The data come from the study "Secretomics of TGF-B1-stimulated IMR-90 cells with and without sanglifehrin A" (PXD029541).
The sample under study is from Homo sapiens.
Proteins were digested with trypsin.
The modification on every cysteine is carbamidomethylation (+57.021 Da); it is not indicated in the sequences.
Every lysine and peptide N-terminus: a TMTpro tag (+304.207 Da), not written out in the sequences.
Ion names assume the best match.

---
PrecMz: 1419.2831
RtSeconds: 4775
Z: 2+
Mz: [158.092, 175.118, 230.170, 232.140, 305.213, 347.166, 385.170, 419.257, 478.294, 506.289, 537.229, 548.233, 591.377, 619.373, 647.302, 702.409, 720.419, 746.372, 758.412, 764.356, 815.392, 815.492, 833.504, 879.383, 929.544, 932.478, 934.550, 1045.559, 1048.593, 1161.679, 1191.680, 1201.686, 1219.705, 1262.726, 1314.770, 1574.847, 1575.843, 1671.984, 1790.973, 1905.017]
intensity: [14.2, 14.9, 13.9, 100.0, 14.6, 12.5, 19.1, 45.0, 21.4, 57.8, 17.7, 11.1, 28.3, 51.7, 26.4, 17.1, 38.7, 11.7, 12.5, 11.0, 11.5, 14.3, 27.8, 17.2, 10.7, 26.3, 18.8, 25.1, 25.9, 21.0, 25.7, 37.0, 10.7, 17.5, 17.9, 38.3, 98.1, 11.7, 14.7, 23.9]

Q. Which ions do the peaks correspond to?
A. 175.12 y(1) +R, 232.14 y(2) +G, 347.17 y(3) +N[Deamidated], 929.54 y(9), 1191.68 y(11) +YV, 1575.84 y(15), 419.26 b(1) +N, 506.29 b(2) +S, 619.37 b(3) +I, 720.42 b(4) +T, 833.50 b(5) +L, 934.55 b(6) +T, 1048.59 b(7) +N, 1161.68 b(8) +L, 1262.73 b(9) +T, 158.09 y(1)-NH3, 702.41 b(4)-H2O, 815.49 b(5)-H2O, 478.29 a(2), 591.38 a(3), 385.17 int(PGTE), 548.23 int(PGTEY), 647.30 int(PGTEYV), 305.21 whole tag

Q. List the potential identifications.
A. NSITLTNLTPGTEYVVSIVALN[Deamidated]GR
P(correct): 0.99
Competing matches: nothing close

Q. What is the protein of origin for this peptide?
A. Fibronectin (FN1, P02751), residues 1502 to 1525.